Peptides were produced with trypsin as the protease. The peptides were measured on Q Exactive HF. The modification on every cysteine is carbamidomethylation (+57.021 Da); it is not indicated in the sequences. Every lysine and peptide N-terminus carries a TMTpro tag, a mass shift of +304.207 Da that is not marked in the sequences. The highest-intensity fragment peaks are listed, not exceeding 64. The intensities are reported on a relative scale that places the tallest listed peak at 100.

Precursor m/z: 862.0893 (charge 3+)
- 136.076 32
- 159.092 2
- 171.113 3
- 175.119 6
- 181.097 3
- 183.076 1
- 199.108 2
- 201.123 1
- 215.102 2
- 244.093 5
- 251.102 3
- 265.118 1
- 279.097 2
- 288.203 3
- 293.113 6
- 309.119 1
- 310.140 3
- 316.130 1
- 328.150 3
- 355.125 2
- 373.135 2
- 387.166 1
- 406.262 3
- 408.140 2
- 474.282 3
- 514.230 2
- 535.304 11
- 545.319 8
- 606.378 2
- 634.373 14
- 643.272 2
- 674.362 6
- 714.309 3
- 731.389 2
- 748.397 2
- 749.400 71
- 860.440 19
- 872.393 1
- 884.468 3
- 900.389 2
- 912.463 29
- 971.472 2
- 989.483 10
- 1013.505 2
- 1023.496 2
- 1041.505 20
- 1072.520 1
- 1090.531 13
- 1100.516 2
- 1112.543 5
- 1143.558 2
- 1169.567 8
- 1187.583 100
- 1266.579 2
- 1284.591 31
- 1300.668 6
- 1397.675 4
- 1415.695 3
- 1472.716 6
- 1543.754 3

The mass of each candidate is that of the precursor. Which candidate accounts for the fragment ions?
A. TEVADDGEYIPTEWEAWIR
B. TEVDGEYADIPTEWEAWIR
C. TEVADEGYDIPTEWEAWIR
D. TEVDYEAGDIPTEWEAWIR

Choice D (TEVDYEAGDIPTEWEAWIR). The number of matched b and y ions is 15 for A, 18 for B, 17 for C and 23 for D.

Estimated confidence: 99%
Peak assignments:
ion	m/z
immonium Y	136.076
immonium W	159.092
internal PT-CO	171.113
y1	175.119
internal PT-H2O	181.097
internal PT	199.108
internal VD	215.102
internal AGD	244.093
internal DY-CO	251.102
internal YE-CO	265.118
internal DY	279.097
y2	288.203
internal YE	293.113
internal PTE-H2O	310.140
internal EW	316.130
internal PTE	328.150
internal EAGD	373.135
internal WEA	387.166
b1	406.262
internal DYE	408.140
y3	474.282
internal PTEW	514.230
b2	535.304
y4	545.319
a3	606.378
b3	634.373
internal PTEWE	643.272
y5	674.362
internal PTEWEA	714.309
b4-H2O	731.389
b4	749.400
y6	860.440
a5	884.468
b5	912.463
y7-H2O	971.472
y7	989.483
a6	1013.505
b6-H2O	1023.496
b6	1041.505
y8-H2O	1072.520
y8	1090.531
b7	1112.543
b8	1169.567
y9	1187.583
b9-H2O	1266.579
b9	1284.591
y10	1300.668
b10	1397.675
y11	1415.695
y12	1472.716
y13	1543.754